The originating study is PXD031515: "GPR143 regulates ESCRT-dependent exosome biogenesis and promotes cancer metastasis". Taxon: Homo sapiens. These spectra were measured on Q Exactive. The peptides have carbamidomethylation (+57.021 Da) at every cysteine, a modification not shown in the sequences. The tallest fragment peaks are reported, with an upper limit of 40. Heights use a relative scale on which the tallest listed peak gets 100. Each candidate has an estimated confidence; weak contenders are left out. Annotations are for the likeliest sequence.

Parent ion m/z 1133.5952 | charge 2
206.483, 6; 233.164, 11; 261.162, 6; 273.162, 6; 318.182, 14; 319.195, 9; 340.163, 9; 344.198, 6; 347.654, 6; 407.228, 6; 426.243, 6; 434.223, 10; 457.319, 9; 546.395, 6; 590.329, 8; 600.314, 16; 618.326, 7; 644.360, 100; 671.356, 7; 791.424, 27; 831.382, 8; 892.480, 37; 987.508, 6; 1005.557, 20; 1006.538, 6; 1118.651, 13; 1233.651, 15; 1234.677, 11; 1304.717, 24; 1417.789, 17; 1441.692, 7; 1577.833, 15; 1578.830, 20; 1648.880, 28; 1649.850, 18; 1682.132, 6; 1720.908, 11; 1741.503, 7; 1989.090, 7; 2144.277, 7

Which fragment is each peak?
319.195  y3
434.223  y4
644.360  y6
791.424  y7
892.480  y8
1005.557  y9
1118.651  y10
1233.651  y11
1304.717  y12
1417.789  y13
1577.833  y14
1648.880  y15
261.162  b2
318.182  b3
618.326  b7
600.314  b7-H2O
671.356  b8-H2O
831.382  b9-H2O
233.164  a2
590.329  a7
1578.830  y14 isotope

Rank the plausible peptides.
FLGAGTAACIADLITFPLDTAK
Confidence in the match: 0.99

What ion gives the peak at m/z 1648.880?
Identity of m/z 1648.880: y15 - the last 15 residues (ACIADLITFPLDTAK), charge 1+.

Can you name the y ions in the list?
y3, y4, y6, y7, y8, y9, y10, y11, y12, y13, y14 and y15.

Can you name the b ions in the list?
b2, b3 and b7.